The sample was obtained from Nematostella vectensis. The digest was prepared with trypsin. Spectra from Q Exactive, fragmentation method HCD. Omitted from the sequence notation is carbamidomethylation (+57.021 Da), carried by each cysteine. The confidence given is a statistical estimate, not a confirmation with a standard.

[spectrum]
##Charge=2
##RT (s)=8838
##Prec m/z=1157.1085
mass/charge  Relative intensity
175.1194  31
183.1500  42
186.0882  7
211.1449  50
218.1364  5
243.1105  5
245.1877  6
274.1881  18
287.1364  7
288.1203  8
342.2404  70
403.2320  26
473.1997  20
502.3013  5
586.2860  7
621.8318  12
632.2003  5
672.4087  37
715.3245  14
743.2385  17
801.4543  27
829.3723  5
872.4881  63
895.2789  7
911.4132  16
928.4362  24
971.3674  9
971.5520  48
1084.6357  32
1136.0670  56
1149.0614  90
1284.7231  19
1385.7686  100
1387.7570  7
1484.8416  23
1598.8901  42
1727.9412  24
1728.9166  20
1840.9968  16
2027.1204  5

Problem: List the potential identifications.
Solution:
1. NATGELENVTEAIVAEGLVEVR (very high)

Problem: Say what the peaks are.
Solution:
- y13, 1385.7686
- y8, 872.4881
- y9, 971.5520
- y15, 1598.8901
- y6, 672.4087
- y10, 1084.6357
- y1, 175.1194
- y7, 801.4543
- y3, 403.2320
- b9, 928.4362
- y16, 1727.9412
- y14, 1484.8416
- b5, 473.1997
- y12, 1284.7231
- y2, 274.1881
- b9-NH3, 911.4132
- y17, 1840.9968
- b7, 715.3245
- internal TGE, 288.1203
- b2, 186.0882
- b3, 287.1364
- b6, 586.2860
- y4, 502.3013
- b8, 829.3723

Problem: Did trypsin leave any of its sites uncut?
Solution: No, none.